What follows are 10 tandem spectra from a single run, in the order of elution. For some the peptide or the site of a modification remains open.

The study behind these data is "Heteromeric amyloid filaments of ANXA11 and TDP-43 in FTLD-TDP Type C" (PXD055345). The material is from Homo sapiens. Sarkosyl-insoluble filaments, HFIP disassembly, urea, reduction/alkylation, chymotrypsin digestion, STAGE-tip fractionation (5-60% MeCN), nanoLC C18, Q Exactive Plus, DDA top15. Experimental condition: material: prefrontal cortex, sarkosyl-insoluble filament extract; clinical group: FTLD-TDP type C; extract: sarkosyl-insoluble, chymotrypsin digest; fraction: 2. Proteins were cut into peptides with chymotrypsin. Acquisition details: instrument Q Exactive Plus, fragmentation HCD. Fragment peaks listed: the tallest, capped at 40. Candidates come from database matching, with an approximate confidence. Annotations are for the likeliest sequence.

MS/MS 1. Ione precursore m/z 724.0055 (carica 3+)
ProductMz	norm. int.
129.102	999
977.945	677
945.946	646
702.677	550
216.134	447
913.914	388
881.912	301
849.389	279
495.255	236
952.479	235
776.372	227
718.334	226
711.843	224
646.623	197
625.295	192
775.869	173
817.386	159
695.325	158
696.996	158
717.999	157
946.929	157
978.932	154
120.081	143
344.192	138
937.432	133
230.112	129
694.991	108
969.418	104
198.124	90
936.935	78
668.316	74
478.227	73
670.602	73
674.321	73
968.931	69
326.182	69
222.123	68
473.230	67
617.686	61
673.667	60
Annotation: 120.08 -> immonium F; 198.12 -> b2-H2O; 216.13 -> b2; 326.18 -> b3-H2O; 344.19 -> b3; 473.23 -> b4; 668.32 -> y14^2; 694.99 -> y20^3; 695.33 -> y20^3 13C; 711.84 -> y15^2; 718.00 -> p-H2O^3; 718.33 -> p-NH3^3; 775.87 -> y16^2; 776.37 -> y16^2 13C; 817.39 -> y17-CH4SO^2; 849.39 -> y17^2; 881.91 -> y18-CH4SO^2; 913.91 -> y18^2; 936.94 -> b19-H2O^2; 937.43 -> b19-NH3^2; 945.95 -> b19^2; 968.93 -> y19-H2O^2; 969.42 -> y19-NH3^2; 977.95 -> y19^2
Possible sequences:
1. SKQEM(ox)QSAGSQRGR(me2)GGGSGNF (prob. 20%)
2. SKQEM(ox)QSAGSQR(me2)GRGGGSGNF (prob. 15%)

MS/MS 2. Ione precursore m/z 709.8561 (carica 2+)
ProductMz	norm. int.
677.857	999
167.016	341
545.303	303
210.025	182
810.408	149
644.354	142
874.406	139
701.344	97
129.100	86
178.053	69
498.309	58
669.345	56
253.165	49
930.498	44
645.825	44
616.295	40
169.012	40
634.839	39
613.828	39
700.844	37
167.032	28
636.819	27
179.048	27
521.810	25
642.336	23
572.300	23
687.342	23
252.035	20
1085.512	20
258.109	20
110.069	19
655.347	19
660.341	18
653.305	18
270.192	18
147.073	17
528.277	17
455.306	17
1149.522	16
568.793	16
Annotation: 253.17 -> b2-NH3; 258.11 -> y2-H2O; 270.19 -> b2; 528.28 -> y4-NH3; 545.30 -> y4; 572.30 -> b9^2; 636.82 -> b10^2; 653.31 -> y10^2; 660.34 -> y5; 677.86 -> p-CH4SO^2; 700.84 -> p-H2O^2; 701.34 -> p-NH3^2; 810.41 -> b7-CH4SO; 874.41 -> b7; 1149.52 -> y9
Possible sequences:
1. IRVNM(ox)EDLREQ (prob. 99%)

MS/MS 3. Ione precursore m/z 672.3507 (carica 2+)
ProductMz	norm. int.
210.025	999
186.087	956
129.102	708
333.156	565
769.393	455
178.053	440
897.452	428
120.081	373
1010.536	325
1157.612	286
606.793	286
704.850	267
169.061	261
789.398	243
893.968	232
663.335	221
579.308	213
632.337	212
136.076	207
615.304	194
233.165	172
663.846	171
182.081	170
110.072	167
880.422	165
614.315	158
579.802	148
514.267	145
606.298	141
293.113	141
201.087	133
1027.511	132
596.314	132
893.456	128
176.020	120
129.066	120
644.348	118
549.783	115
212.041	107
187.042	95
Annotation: 110.07 -> immonium H; 120.08 -> immonium F; 169.06 -> b2-NH3; 186.09 -> b2; 333.16 -> b3; 579.31 -> y9^2; 606.30 -> b10^2; 615.30 -> y5-NH3; 632.34 -> y5; 663.34 -> p-NH3^2; 769.39 -> y6; 880.42 -> y7-NH3; 897.45 -> y7; 1010.54 -> y8; 1157.61 -> y9
Possible sequences:
1. GQFLQHRETNL selected as M+1 (prob. 99%)

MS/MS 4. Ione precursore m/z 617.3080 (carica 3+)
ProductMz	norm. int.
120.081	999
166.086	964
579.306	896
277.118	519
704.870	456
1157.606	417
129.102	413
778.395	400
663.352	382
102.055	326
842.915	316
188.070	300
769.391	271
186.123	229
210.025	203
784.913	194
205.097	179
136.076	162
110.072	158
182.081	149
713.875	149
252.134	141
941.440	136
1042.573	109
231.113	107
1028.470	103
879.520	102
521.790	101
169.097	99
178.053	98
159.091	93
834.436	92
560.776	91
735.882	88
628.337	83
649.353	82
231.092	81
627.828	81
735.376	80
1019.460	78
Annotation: 102.06 -> immonium E; 110.07 -> immonium H; 120.08 -> immonium F; 136.08 -> immonium Y; 166.09 -> y1; 169.10 -> PA internal; 277.12 -> y2-H2O; 521.79 -> b9^2; 579.31 -> b10^2; 627.83 -> b11^2; 663.35 -> b12^2; 704.87 -> b13-H2O^2; 713.88 -> b13^2; 769.39 -> b14-H2O^2; 778.40 -> b14^2; 842.92 -> b15^2; 879.52 -> b8; 1042.57 -> b9; 1157.61 -> b10
Possible sequences:
1. KAIRTTAHYDPATEEF (prob. 99%)

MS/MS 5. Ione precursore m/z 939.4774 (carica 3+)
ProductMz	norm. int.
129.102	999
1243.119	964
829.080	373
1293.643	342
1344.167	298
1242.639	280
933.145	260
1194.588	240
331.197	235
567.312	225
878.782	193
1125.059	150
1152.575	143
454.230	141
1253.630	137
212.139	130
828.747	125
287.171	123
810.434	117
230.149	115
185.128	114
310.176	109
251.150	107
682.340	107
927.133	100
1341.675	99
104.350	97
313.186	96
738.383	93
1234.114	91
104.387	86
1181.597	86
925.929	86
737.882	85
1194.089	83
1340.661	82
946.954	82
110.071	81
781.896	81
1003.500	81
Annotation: 110.07 -> immonium H; 212.14 -> b2-H2O; 230.15 -> b2; 251.15 -> LH internal; 310.18 -> y2; 313.19 -> b3-H2O; 331.20 -> b3; 454.23 -> y4; 567.31 -> y5; 682.34 -> y6; 738.38 -> b13^2; 781.90 -> b14^2; 810.43 -> y7; 829.08 -> y23^3; 925.93 -> y17^2; 933.15 -> p-H2O^3; 946.95 -> b18^2; 1003.50 -> b19^2; 1125.06 -> b21^2; 1181.60 -> b22^2; 1194.59 -> y22^2; 1234.11 -> y23-H2O^2; 1243.12 -> y23^2; 1253.63 -> y12; 1293.64 -> y24^2; 1340.66 -> y13; 1341.68 -> y13 13C; 1344.17 -> y25^2
Possible sequences:
1. KTTPPVEVLHEN(deam)ESGGSEIKDIGSKY selected as M+1 (prob. 80%)
2. KTTPPVEVLHENESGGSEIKDIGSKY selected as M+2 (prob. 10%)

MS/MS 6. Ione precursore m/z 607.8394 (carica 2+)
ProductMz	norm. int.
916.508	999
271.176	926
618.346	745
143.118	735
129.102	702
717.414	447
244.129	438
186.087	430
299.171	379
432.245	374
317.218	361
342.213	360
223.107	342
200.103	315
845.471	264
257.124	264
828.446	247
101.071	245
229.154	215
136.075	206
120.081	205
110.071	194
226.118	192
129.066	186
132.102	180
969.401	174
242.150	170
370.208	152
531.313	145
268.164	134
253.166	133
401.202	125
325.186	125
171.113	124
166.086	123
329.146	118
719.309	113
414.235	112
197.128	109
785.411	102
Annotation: 101.07 -> a2; 129.07 -> b2; 132.10 -> y1; 171.11 -> y2-H2O; 186.09 -> b3; 200.10 -> AQ internal; 242.15 -> AGI internal; 244.13 -> DK internal; 271.18 -> a4; 299.17 -> b4; 317.22 -> y3; 342.21 -> a5; 370.21 -> b5; 401.20 -> VSVD internal; 414.24 -> y4-H2O; 432.25 -> y4; 531.31 -> y5; 618.35 -> y6; 717.41 -> y7; 828.45 -> y8-NH3; 845.47 -> y8; 916.51 -> y9
Possible sequences:
1. GAGIAQVSVDKGL (prob. 99%)

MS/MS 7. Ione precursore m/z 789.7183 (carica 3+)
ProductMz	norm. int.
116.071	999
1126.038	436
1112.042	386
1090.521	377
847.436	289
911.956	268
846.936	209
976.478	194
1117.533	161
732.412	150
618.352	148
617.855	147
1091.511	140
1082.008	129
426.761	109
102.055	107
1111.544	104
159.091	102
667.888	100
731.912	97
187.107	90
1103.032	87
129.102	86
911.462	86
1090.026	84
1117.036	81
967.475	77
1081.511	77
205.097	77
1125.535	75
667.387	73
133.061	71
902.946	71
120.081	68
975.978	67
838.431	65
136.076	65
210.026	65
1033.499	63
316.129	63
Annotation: 102.06 -> immonium E; 116.07 -> y1; 187.11 -> y2; 426.76 -> b7^2; 617.86 -> b11^2; 618.35 -> b11^2 13C; 667.39 -> b12^2; 667.89 -> b12^2 13C; 731.91 -> b13^2; 732.41 -> b13^2 13C; 838.43 -> b15-NH3^2; 846.94 -> b15^2; 847.44 -> b15^2 13C; 902.95 -> b16-NH3^2; 911.46 -> b16^2; 911.96 -> b16^2 13C; 967.48 -> b17-NH3^2; 975.98 -> b17^2; 976.48 -> b17^2 13C; 1081.51 -> b21-NH3^2; 1082.01 -> b21-NH3^2 13C; 1090.03 -> b21^2; 1090.52 -> b21^2 13C; 1117.04 -> b22-NH3^2; 1117.53 -> b22-NH3^2 13C; 1125.54 -> b22^2; 1126.04 -> b22^2 13C
Possible sequences:
1. QRQIRGIPGLDVEDDEEGGGGAP selected as M+2 (prob. 90%)

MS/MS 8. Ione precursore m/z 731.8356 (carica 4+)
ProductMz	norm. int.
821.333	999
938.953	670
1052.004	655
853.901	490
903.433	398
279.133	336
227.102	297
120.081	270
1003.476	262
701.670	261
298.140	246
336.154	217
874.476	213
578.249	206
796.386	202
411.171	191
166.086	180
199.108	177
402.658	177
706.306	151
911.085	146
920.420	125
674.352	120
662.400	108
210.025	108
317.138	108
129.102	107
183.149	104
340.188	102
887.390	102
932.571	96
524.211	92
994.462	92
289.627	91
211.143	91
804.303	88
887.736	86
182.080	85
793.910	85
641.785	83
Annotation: 120.08 -> immonium F; 166.09 -> y1; 199.11 -> PE-CO internal; 227.10 -> PE internal; 289.63 -> b4^2; 298.14 -> PEA internal; 317.14 -> b2; 402.66 -> b6-NH3^2; 411.17 -> b6^2; 578.25 -> b4; 662.40 -> y5; 674.35 -> y11^2; 701.67 -> y18^3; 706.31 -> b5; 796.39 -> y13^2; 804.30 -> b6-NH3; 821.33 -> b6; 853.90 -> y14^2; 874.48 -> y7; 903.43 -> y15^2; 938.95 -> y16^2; 994.46 -> y17-H2O^2; 1003.48 -> y17^2; 1052.00 -> y18^2
Possible sequences:
1. C(cam)RFNQDPEAVDEDRSTEPDRLQVF selected as M+1 (prob. 99%)

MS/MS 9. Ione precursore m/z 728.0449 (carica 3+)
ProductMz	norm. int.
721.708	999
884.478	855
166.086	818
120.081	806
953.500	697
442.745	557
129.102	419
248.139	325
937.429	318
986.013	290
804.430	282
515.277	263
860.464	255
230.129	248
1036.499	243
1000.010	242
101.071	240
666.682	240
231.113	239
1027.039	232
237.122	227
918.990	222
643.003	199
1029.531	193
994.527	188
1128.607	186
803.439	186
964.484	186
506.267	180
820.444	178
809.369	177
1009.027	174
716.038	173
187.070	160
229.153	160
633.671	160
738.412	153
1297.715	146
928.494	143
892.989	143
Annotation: 101.07 -> a1; 120.08 -> immonium F; 166.09 -> y1; 187.07 -> GE internal; 237.12 -> y2; 248.14 -> a2; 515.28 -> b9-NH3^2; 721.71 -> p-H2O^3; 809.37 -> y6; 820.44 -> b14-NH3^2; 860.46 -> y14^2; 884.48 -> b15-NH3^2; 892.99 -> b15^2; 928.49 -> b8-NH3; 937.43 -> y7; 953.50 -> y16^2; 964.48 -> b16-NH3^2; 1000.01 -> b17-NH3^2; 1027.04 -> y17^2; 1029.53 -> b9-NH3; 1036.50 -> y8; 1128.61 -> b10-NH3
Possible sequences:
1. QFGEIRTITVVQRQQC(cam)AF selected as M+1 (prob. 98%)

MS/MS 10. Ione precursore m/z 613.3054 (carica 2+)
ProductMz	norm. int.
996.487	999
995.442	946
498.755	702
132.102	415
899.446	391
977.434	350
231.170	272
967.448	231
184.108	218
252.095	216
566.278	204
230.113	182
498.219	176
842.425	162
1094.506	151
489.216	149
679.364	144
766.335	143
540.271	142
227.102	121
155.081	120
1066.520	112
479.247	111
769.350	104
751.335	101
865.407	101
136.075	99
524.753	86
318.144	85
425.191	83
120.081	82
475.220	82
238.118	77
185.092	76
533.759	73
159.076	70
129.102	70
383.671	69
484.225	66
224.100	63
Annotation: 132.10 -> y1; 136.08 -> immonium Y; 155.08 -> PG internal; 159.08 -> GT internal; 185.09 -> SP internal; 230.11 -> b3; 231.17 -> y2; 318.14 -> PGY internal; 479.25 -> y4; 566.28 -> y5; 679.36 -> y6; 842.43 -> y7; 899.45 -> y8; 967.45 -> a10; 977.43 -> b10-H2O; 995.44 -> b10; 1066.52 -> a11; 1094.51 -> b11
Possible sequences:
1. AGTPGYLSPEVL plus a sodium ion in place of a proton (+21.982 Da), site not determined (prob. 90%)